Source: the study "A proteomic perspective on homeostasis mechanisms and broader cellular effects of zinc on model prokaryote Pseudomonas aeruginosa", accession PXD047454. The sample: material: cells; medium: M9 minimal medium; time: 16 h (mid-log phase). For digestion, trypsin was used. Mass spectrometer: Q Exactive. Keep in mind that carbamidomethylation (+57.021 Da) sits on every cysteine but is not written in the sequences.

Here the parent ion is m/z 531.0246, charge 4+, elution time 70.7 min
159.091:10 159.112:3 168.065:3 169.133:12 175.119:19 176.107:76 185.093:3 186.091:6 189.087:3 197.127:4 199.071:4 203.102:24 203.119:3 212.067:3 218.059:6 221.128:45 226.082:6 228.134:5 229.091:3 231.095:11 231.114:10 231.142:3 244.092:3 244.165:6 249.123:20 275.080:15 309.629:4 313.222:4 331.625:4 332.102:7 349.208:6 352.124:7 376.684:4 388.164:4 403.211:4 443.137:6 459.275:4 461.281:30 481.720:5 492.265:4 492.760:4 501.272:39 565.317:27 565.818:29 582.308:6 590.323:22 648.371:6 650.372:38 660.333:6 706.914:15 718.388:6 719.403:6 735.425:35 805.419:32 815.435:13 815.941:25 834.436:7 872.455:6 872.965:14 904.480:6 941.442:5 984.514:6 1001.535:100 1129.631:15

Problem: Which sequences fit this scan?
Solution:
- FTENCGIGIKPVSQEGTKR | 0.99

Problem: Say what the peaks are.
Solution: y1 at 175.119, y4 at 461.281, y4++ at 231.142, y5 at 590.323, y6 at 718.388, y7 at 805.419, y7++ at 403.211, y8 at 904.480, y9 at 1001.535, y9++ at 501.272, y10 at 1129.631, y10++ at 565.317, y12++ at 650.372, y13++ at 706.914, y14++ at 735.425, y15++ at 815.435, y16++ at 872.455, b2 at 249.123, y9-NH3 at 984.514, y9-H2O++ at 492.265, y9-NH3++ at 492.760, b2-H2O at 231.114, a2 at 221.128, internal PV-CO at 169.133, internal PV at 197.127, internal CG at 218.059, internal EN-H2O at 226.082, internal GIG at 228.134, internal EN at 244.092, internal NC at 275.080, internal NCG at 332.102, internal CGIG at 388.164, y10++ isotope at 565.818, y15++ isotope at 815.941

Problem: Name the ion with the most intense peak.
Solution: At m/z 1001.535: y9, corresponding to the last 9 residues (PVSQEGTKR), charge 1+.

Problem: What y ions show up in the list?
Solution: y1, y4, y5, y6, y7, y8, y9, y10, y12, y13, y14, y15 and y16.

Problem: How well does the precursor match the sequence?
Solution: A theoretical m/z of 531.0244 puts the error at +0.4 ppm.